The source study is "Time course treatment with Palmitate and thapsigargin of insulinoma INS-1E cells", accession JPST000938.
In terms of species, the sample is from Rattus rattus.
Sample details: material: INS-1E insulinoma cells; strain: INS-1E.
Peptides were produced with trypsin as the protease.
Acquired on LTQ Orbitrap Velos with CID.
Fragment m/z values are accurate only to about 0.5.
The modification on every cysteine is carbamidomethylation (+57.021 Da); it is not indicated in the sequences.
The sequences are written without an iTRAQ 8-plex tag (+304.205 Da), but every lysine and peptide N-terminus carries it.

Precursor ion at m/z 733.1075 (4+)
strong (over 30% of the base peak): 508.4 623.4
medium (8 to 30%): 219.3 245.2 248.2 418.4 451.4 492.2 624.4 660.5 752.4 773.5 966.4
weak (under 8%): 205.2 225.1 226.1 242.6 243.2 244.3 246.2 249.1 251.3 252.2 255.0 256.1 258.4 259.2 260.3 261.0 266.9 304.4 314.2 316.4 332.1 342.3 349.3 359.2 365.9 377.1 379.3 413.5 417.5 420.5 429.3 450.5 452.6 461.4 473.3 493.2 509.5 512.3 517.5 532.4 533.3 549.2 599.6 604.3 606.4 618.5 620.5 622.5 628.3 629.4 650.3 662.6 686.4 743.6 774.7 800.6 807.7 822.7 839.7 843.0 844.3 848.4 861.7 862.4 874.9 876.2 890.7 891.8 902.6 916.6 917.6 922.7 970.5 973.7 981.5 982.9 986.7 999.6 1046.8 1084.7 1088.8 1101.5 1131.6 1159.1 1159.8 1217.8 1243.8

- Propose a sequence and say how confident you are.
  1. INQISLDESGEHM(+15.99)GVCSEDGK - very high, 99%

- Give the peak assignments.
  623.4 [y3] | 508.4 [y2] | 966.4 [b15++] | 624.4 [y3 isotope] | 773.5 [b4] | 418.4 [b1] | 752.4 [y4] | 660.5 [b3] | 451.4 [y1] | 509.5 [y2 isotope] | 532.4 [b2] | 999.6 [y6] | 973.7 [b6] | 1217.8 [b8] | 774.7 [b4 isotope] | 916.6 [b14++] | 533.3 [b2 isotope]

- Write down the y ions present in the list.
  y1, y2, y3, y4 and y6.

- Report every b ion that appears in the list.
  b1, b2, b3, b4, b6, b8, b14 and b15.

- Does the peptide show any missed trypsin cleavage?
  No site was missed.